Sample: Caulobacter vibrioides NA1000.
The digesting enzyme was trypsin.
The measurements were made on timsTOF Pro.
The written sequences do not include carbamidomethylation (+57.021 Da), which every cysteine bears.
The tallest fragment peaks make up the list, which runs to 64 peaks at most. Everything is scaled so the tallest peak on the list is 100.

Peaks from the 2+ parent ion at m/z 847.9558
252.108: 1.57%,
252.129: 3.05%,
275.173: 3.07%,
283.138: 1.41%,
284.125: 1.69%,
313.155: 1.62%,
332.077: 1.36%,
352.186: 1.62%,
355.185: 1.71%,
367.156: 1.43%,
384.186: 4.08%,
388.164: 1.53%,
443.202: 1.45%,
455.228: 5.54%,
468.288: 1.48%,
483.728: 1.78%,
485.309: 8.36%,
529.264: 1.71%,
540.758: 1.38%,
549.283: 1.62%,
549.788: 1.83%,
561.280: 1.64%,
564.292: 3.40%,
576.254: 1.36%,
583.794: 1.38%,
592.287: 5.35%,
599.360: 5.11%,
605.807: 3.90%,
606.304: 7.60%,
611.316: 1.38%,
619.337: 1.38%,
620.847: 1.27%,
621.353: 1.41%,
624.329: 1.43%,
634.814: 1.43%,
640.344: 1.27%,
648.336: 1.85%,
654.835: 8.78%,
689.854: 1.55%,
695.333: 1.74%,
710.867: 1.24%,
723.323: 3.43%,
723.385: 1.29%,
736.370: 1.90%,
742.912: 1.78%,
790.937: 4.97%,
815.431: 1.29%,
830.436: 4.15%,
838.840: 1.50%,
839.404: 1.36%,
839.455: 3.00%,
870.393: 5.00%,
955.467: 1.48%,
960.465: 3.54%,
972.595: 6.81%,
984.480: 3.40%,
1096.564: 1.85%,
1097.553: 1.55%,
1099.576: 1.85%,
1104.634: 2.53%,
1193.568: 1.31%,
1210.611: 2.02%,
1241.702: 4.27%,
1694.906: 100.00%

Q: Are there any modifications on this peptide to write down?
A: No.

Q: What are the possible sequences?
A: NPATAHMFIINPLAGK (99%)

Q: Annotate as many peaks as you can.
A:
mz,ion
1694.906,p
485.309,y5
972.595,y9
455.228,b5
592.287,b6
599.360,y6
870.393,b8
790.937,y15++
384.186,b4
605.807,b11++
723.323,b7
564.292,a6
275.173,y3
839.455,p-NH3++
1210.611,b11
1096.564,b10
483.728,b9-NH3++
695.333,a7
529.264,int. HMFI
468.288,y5-NH3
367.156,b4-NH3
283.138,b3
621.353,y11++ isotope
1193.568,b11-NH3
620.847,y11++
710.867,b13++